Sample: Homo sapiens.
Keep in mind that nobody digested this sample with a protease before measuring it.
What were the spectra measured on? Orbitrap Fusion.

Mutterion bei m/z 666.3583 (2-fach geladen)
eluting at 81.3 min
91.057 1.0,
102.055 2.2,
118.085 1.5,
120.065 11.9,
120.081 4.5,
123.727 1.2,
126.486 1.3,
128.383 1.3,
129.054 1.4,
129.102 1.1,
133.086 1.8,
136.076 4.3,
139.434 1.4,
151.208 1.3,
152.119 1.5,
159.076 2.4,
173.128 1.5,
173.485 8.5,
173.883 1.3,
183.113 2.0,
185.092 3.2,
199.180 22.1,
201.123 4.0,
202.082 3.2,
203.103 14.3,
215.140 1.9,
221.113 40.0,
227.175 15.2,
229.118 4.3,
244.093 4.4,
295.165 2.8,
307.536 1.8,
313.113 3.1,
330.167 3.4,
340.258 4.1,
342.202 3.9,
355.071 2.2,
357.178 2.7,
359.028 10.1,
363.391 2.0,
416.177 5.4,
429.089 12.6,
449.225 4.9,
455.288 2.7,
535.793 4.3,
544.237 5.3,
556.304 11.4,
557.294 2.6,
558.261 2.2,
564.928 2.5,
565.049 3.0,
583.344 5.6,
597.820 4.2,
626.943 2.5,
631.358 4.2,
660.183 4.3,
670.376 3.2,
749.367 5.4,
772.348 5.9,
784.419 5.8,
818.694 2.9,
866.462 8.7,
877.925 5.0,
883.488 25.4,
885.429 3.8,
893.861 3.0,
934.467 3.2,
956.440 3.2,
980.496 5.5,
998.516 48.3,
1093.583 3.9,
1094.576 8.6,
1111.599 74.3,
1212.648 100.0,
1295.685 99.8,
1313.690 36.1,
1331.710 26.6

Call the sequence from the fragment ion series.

The neutral mass of the precursor (m/z 666.3583, 2+) is 1330.702 Da.

The y ions, taken from the C-terminus, build up from water plus a proton (19.018):
y1 120.065: +101.047 = T
y2 221.113: +101.048 = T
y4 449.225: +228.112 = perhaps D + L/I, or E + V, or M + P (order unknown)
y 749.367: +300.142 = perhaps H + Y, or N + W (order unknown)
Gap from the last y ion to MH+: 582.34 = a gap (residues unknown)

b-ion ladder, read starting at the N-terminus, from a single proton (1.007):
b2 227.175: +226.168 = a mass that would fit L/I + L/I
b3 340.258: +113.083 = L/I
b4 455.288: +115.030 = D
b5 583.344: +128.056 = Q
b6 670.376: +87.032 = S
b7 784.419: +114.043 = N
b8 883.488: +99.069 = V
b9 998.516: +115.028 = D
b10 1111.599: +113.083 = L/I
b11 1212.648: +101.049 = T
How far from the last b ion to MH+ minus water? 101.05 = T

Putting the steps together: {226.168}LDQSNVDLTT. This is not a full sequence. L is written for L/I.

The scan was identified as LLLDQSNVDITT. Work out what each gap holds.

226.168 Da is LL, whose residues add up to 226.168.
Calculated mass 1330.698 Da; observed 1330.702 Da.

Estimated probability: 99%
Labelled peaks: 102.055 = y1-H2O; 120.065 = y1; 199.180 = a2; 201.123 = internal-LD-CO; 202.082 = internal-SN; 203.103 = y2-H2O; 215.140 = internal-IT; 221.113 = y2; 227.175 = b2; 229.118 = internal-LD; 244.093 = internal-DQ; 330.167 = internal-DIT; 340.258 = b3; 342.202 = internal-LLD; 357.178 = internal-LDQ; 416.177 = internal-SNVD; 449.225 = y4; 455.288 = b4; 583.344 = b5; 670.376 = b6; 749.367 = y7; 784.419 = b7; 866.462 = b8-NH3; 883.488 = b8; 980.496 = b9-H2O; 998.516 = b9; 1093.583 = b10-H2O; 1094.576 = b10-NH3; 1111.599 = b10; 1212.648 = b11; 1331.710 = prec